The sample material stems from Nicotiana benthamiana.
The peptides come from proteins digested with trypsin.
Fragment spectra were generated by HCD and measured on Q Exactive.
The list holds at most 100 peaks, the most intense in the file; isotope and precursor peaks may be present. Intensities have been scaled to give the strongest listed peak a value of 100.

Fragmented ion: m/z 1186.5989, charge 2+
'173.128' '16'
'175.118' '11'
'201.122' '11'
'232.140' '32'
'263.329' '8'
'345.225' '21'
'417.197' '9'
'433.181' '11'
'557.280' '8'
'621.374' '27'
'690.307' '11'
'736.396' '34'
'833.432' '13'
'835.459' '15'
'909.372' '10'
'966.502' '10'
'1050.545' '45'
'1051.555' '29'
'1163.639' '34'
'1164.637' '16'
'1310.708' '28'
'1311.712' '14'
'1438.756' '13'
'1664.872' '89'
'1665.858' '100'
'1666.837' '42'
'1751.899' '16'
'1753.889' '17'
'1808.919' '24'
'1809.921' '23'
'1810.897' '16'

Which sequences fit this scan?
SITDFGSPEQFLSQVDYLLGR (90%)

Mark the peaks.
- a2, 173.128
- y1, 175.118
- b2, 201.122
- y2, 232.140
- y3, 345.225
- b4, 417.197
- y5, 621.374
- b7-H2O, 690.307
- y6, 736.396
- y7, 835.459
- y9, 1050.545
- y9 isotope, 1051.555
- y10, 1163.639
- y10 isotope, 1164.637
- y11, 1310.708
- y11 isotope, 1311.712
- y12, 1438.756
- y14, 1664.872
- y15, 1751.899
- y16, 1808.919
- y16 isotope, 1809.921

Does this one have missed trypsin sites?
No missed cleavages.

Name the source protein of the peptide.
Oxygen-evolving enhancer protein 2-2, chloroplastic (PSBP2, P18212, Nicotiana tabacum), residues 149 to 169 (not unique: other genes encoding it, 6).

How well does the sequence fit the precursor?
Calculation gives m/z 1186.5921, hence an error of +5.8 ppm.